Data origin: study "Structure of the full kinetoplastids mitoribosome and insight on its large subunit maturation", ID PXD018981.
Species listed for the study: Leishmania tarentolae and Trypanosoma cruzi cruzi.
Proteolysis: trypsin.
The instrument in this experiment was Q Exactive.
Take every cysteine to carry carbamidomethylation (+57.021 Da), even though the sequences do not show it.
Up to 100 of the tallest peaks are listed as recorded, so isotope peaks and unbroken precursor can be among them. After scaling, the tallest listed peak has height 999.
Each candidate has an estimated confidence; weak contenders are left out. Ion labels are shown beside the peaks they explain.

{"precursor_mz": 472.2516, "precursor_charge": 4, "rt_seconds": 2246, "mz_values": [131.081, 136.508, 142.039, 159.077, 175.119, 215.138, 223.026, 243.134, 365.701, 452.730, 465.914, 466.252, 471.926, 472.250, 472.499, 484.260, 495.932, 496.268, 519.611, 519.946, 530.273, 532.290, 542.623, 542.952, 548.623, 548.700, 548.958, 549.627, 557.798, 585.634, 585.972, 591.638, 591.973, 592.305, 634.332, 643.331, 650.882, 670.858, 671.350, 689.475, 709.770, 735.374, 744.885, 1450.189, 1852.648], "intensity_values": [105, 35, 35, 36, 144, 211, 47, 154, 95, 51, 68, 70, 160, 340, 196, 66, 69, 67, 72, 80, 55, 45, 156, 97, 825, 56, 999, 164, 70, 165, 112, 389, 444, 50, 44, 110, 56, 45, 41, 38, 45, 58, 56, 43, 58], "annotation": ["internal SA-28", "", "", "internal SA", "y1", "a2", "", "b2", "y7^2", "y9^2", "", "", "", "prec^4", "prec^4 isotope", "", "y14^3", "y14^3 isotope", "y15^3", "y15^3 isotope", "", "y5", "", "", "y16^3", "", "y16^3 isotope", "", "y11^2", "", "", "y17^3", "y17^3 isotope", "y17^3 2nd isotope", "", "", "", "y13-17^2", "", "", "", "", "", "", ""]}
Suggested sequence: LESAQSRPISSPTGSGRR
Estimated probability: 99%
Modified residues: none; Formula: C76H132N28O28; Theoretical neutral mass: 1884.9766 Da; Precursor error: +0.4 ppm; Bonds covered: 9 of 17; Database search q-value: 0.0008; From protein: Small ribosomal subunit protein uS5 C-terminal domain-containing protein (C3747_40g133, A0A2V2V3D5); Protein positions: 376-393; Measured neutral mass: 1884.977 Da; Residues whose order the peaks leave open: Q5-R7, P8-I9, P12-T13, G14-R17